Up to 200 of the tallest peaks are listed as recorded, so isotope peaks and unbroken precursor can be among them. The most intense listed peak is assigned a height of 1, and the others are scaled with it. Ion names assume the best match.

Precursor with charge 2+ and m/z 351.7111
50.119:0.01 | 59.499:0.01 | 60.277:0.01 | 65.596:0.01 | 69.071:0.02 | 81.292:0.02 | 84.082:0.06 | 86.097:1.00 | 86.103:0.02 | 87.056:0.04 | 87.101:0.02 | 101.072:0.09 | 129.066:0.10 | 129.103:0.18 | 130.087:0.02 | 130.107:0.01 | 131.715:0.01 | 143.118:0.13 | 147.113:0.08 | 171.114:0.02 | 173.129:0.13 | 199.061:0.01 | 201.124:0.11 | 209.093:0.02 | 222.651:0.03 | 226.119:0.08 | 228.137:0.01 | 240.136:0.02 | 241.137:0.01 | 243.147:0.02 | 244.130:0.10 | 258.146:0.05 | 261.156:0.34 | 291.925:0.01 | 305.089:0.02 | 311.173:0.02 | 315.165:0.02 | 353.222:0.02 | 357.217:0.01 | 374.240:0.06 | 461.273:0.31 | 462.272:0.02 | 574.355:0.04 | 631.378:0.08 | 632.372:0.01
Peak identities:
| m/z | ion |
|---|---|
| 86.097 | immonium L/I |
| 261.156 | y2 |
| 461.273 | y4 |
| 129.103 | y1-18 |
| 173.129 | int. IS-28 |
| 143.118 | int. GI-28 |
| 201.124 | int. IS |
| 244.130 | y2-17 |
| 129.066 | b2 |
| 101.072 | a2 |
| 147.113 | y1 |
| 631.378 | y6 |
| 84.082 | immonium K-17 |
| 374.240 | y3 |
| 258.146 | int. GIS |
| 574.355 | y5 |
| 87.056 | immonium N |
| 130.087 | y1-17 |
| 240.136 | int. GIS-18 |
| 462.272 | y4 iso1 |
| 171.114 | int. GI |
| 243.147 | y2-18 |
| 311.173 | b4-18 |
| 315.165 | int. SLN |
| 87.101 | immonium L/I iso1 |
| 228.137 | int. LN |
| 357.217 | y3-17 |
| 130.107 | y1-18 iso1 |
Candidates, best first: {"AGISLNK": "confident"}
Modifications: none
Monoisotopic mass: 701.4072 Da
Precursor mass error: +0.7 ppm
Cleavages seen: 6 of 6
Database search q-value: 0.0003
Source protein: Glyceraldehyde-3-phosphate dehydrogenase (GPD, Q8WZN0)
Position in protein: 298-304
Protein's organism: Sordaria macrospora
Measured neutral mass: 701.408 Da

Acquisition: Sample: Sordaria macrospora. Experimental condition: genotype: wild type; medium: SWG medium. The peptides come from proteins digested with trypsin. Acquisition details: instrument Q Exactive HF, fragmentation HCD.